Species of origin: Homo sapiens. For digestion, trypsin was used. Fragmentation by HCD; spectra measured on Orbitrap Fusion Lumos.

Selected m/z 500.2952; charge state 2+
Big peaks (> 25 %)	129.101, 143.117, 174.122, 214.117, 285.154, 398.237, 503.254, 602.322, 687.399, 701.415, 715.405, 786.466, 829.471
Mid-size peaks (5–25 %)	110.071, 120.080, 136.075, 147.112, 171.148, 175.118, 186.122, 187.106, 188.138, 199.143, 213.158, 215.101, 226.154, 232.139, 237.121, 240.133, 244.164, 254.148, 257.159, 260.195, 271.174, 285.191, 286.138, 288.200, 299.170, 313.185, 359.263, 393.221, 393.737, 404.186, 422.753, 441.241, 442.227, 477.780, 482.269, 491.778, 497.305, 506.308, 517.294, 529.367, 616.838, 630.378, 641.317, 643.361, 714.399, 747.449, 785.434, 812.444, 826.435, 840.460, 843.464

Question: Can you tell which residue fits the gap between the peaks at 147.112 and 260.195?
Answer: It works out to 113.083, which fits leucine or isoleucine (L/I) (residue mass 113.084).

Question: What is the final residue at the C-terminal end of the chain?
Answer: Lysine [K].

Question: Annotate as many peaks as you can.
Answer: 147.11 = y1 +K, 260.20 = y2 +L, 359.26 = y3 +V, 529.37 = y5 +AV, 701.42 = y7 +GD, 829.47 = y8 +Q, 299.17 = b2 +(cam)-LQ, 641.32 = b6, 129.10 = y1-H2O, 812.44 = y8-NH3, 143.12 = a1, 271.17 = a2, 491.78 = precursor-NH3++, 286.14 = int(DAV)

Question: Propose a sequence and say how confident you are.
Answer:
  (cam)-LQGDAVVLK (prob. 0.90)